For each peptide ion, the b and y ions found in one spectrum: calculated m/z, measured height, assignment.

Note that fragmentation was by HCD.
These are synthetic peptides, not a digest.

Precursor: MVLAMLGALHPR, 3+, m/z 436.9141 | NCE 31
picco 175.119 int. 4 = y1
picco 205.119 int. 4 = y3^2
picco 231.116 int. 30 = b2
picco 261.661 int. 1 = y4^2
picco 272.172 int. 29 = y2
picco 297.180 int. 2 = y5^2
picco 325.690 int. 12 = y6^2
picco 344.200 int. 5 = b3
picco 382.232 int. 23 = y7^2
picco 409.231 int. 18 = y3
picco 415.237 int. 4 = b4
picco 447.753 int. 17 = y8^2
picco 483.271 int. 12 = y9^2
picco 522.315 int. 15 = y4
picco 539.813 int. 8 = y10^2
picco 593.352 int. 15 = y5
picco 650.373 int. 100 = y6
picco 763.457 int. 54 = y7
picco 894.498 int. 26 = y8
picco 965.535 int. 17 = y9

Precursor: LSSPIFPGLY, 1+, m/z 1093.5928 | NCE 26
picco 295.165 int. 3 = y2
picco 352.187 int. 1 = y3
picco 385.208 int. 3 = b4
picco 449.239 int. 100 = y4
picco 498.292 int. 6 = b5
picco 596.308 int. 40 = y5
picco 645.361 int. 22 = b6
picco 742.413 int. 2 = b7
picco 799.435 int. 4 = b8
picco 806.445 int. 15 = y7
picco 893.477 int. 5 = y8
picco 912.519 int. 12 = b9

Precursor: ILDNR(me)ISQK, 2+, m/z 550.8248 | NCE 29
picco 147.113 int. 38 = y1
picco 227.175 int. 28 = b2
picco 275.171 int. 5 = y2
picco 342.202 int. 6 = b3
picco 362.203 int. 15 = y3
picco 380.227 int. 64 = y6^2
picco 437.741 int. 38 = y7^2
picco 475.287 int. 5 = y4
picco 494.283 int. 79 = y8^2
picco 626.362 int. 12 = b5
picco 645.404 int. 4 = y5
picco 739.446 int. 13 = b6
picco 759.447 int. 29 = y6
picco 826.478 int. 33 = b7
picco 874.474 int. 100 = y7
picco 954.537 int. 45 = b8
picco 987.558 int. 32 = y8

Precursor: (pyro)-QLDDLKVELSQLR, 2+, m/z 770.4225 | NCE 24
picco 175.119 int. 8 = y1
picco 288.203 int. 3 = y2
picco 416.262 int. 5 = y3
picco 455.177 int. 30 = b4
picco 486.795 int. 15 = y8^2
picco 503.294 int. 17 = y4
picco 543.338 int. 100 = y9^2
picco 568.261 int. 15 = b5
picco 600.851 int. 16 = y10^2
picco 616.378 int. 16 = y5
picco 658.364 int. 9 = y11^2
picco 745.420 int. 44 = y6
picco 795.425 int. 27 = b7
picco 844.489 int. 53 = y7
picco 924.467 int. 9 = b8
picco 972.584 int. 23 = y8
picco 1037.551 int. 6 = b9